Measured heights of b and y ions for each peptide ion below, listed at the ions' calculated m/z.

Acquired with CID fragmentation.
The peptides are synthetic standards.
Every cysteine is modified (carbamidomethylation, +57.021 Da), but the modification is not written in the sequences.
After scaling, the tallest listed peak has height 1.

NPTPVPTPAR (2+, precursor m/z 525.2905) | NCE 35
175.119: 0.01 "y1"
212.103: 0.23 "b2"
246.156: 0.01 "y2"
271.158: 0.01 "y5(2+)"
313.151: 0.18 "b3"
320.692: 0.01 "y6(2+)"
343.209: 0.03 "y3"
369.219: 0.04 "y7(2+)"
410.203: 0.01 "b4"
419.743: 0.37 "y8(2+)"
444.257: 0.01 "y4"
468.269: 0.10 "y9(2+)"
509.272: 0.08 "b5"
541.309: 0.27 "y5"
640.378: 0.02 "y6"
707.372: 0.01 "b7"
737.430: 1.00 "y7"
804.425: 0.01 "b8"
838.478: 0.05 "y8"
875.462: 0.01 "b9"

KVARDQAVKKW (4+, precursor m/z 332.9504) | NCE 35
150.108: 0.01 "b3(2+)"
154.434: 0.01 "y3(3+)"
167.100: 0.01 "y2(2+)"
187.457: 0.01 "y4(3+)"
205.097: 0.03 "y1"
211.136: 0.02 "y5(3+)"
228.158: 0.01 "b4(2+)"
228.171: 0.01 "b2"
231.147: 0.01 "y3(2+)"
253.822: 0.01 "y6(3+)"
257.149: 0.01 "b7(3+)"
280.681: 0.02 "y4(2+)"
285.672: 0.05 "b5(2+)"
290.171: 0.01 "b8(3+)"
292.164: 0.01 "y7(3+)"
299.208: 0.01 "b3"
316.200: 0.02 "y5(2+)"
332.870: 0.02 "b9(3+)"
333.192: 0.02 "y2"
344.198: 0.01 "y8(3+)"
349.701: 0.01 "b6(2+)"
367.877: 0.23 "y9(3+)"
375.568: 0.01 "b10(3+)"
380.229: 0.12 "y6(2+)"
385.219: 0.03 "b7(2+)"
400.900: 1.00 "y10(3+)"
434.754: 0.01 "b8(2+)"
437.743: 0.02 "y7(2+)"
455.309: 0.01 "b4"
461.287: 0.07 "y3"
498.801: 0.02 "b9(2+)"
515.793: 0.01 "y8(2+)"
551.312: 0.02 "y9(2+)"
560.355: 0.02 "y4"
570.336: 0.01 "b5"
631.393: 0.01 "y5"
759.451: 0.01 "y6"
769.432: 0.01 "b7"
868.500: 0.01 "b8"

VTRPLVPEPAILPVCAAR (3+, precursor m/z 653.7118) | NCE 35
246.156: 0.01 "y2"
284.184: 0.01 "b5(2+)"
317.193: 0.01 "y3"
333.719: 0.01 "b6(2+)"
337.176: 0.09 "y6(2+)"
357.224: 0.01 "b3"
382.245: 0.01 "b7(2+)"
393.718: 0.06 "y7(2+)"
446.766: 0.01 "b8(2+)"
450.260: 0.02 "y8(2+)"
454.277: 0.01 "b4"
477.224: 0.03 "y4"
495.293: 0.01 "b9(2+)"
530.811: 0.08 "b10(2+)"
534.305: 0.32 "y10(2+)"
567.361: 0.01 "b5"
576.292: 0.02 "y5"
587.353: 0.37 "b11(2+)"
643.895: 1.00 "b12(2+)"
647.353: 0.07 "y12(2+)"
666.430: 0.11 "b6"
673.345: 0.66 "y6"
692.422: 0.02 "b13(2+)"
696.887: 0.01 "y13(2+)"
741.956: 0.01 "b14(2+)"
753.429: 0.01 "y14(2+)"
763.482: 0.01 "b7"
786.429: 0.15 "y7"
801.955: 0.01 "y15(2+)"
821.971: 0.01 "b15(2+)"
857.490: 0.02 "b16(2+)"
880.006: 0.01 "y16(2+)"
892.525: 0.14 "b8"
899.513: 0.04 "y8"
970.550: 0.01 "y9"
989.578: 0.01 "b9"
1060.615: 0.03 "b10"
1067.603: 0.03 "y10"
1173.699: 0.02 "b11"
1196.646: 0.01 "y11"
1286.783: 0.03 "b12"
1293.698: 0.01 "y12"

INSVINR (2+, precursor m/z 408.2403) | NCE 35
175.119: 0.04 "y1"
228.134: 0.50 "b2"
251.161: 0.01 "y4(2+)"
289.162: 0.10 "y2"
294.677: 0.01 "y5(2+)"
315.166: 0.12 "b3"
351.698: 0.03 "y6(2+)"
402.246: 0.47 "y3"
414.235: 0.03 "b4"
501.314: 0.18 "y4"
527.319: 0.02 "b5"
588.346: 1.00 "y5"
641.362: 0.01 "b6"
702.389: 0.16 "y6"

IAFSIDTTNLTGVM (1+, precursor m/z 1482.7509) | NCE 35
419.229: 0.01 "b4"
520.280: 0.01 "y5"
532.313: 0.01 "b5"
634.323: 0.01 "y6"
647.340: 0.01 "b6"
735.371: 0.01 "y7"
748.388: 0.01 "b7"
836.418: 0.02 "y8"
849.435: 0.02 "b8"
951.445: 0.02 "y9"
963.478: 0.08 "b9"
1064.529: 0.02 "y10"
1076.562: 0.33 "b10"
1151.561: 0.03 "y11"
1177.610: 0.15 "b11"
1234.631: 0.09 "b12"
1298.630: 0.19 "y12"
1333.700: 1.00 "b13"
1369.667: 0.01 "y13"

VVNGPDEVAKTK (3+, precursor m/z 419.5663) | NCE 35
147.113: 0.01 "y1"
199.144: 0.09 "b2"
224.150: 0.01 "y4(2+)"
248.160: 0.01 "y2"
273.684: 0.01 "y5(2+)"
313.187: 0.01 "b3"
338.205: 0.01 "y6(2+)"
370.208: 0.01 "b4"
376.255: 0.01 "y3"
395.719: 0.01 "y7(2+)"
444.245: 0.02 "y8(2+)"
447.293: 0.01 "y4"
467.261: 0.01 "b5"
472.756: 0.07 "y9(2+)"
505.269: 0.01 "b10(2+)"
529.777: 1.00 "y10(2+)"
546.361: 0.01 "y5"
555.793: 0.01 "b11(2+)"
579.312: 0.05 "y11(2+)"
582.288: 0.01 "b6"
675.404: 0.01 "y6"
711.331: 0.01 "b7"
790.430: 0.01 "y7"
810.399: 0.01 "b8"
881.436: 0.01 "b9"
887.483: 0.01 "y8"
944.505: 0.01 "y9"

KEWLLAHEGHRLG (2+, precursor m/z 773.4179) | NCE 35
258.145: 0.03 "b2"
345.224: 0.04 "y3"
371.218: 0.05 "b6(2+)"
403.207: 0.01 "y7(2+)"
444.224: 0.03 "b3"
482.283: 0.04 "y4"
495.267: 0.03 "y9(2+)"
504.269: 0.03 "b8(2+)"
539.305: 0.25 "y5"
551.809: 0.04 "y10(2+)"
557.308: 0.07 "b4"
601.309: 0.07 "b10(2+)"
644.849: 0.39 "y11(2+)"
668.347: 0.21 "y6"
670.392: 0.21 "b5"
679.360: 0.23 "b11(2+)"
709.370: 0.40 "y12(2+)"
735.902: 0.52 "b12(2+)"
741.429: 1.00 "b6"
805.406: 0.36 "y7"
876.443: 0.45 "y8"
878.488: 0.14 "b7"
989.528: 0.32 "y9"
1007.531: 0.14 "b8"
1064.552: 0.05 "b9"
1102.612: 0.12 "y10"
1201.611: 0.05 "b10"
1288.691: 0.08 "y11"
1357.712: 0.01 "b11"
1417.734: 0.05 "y12"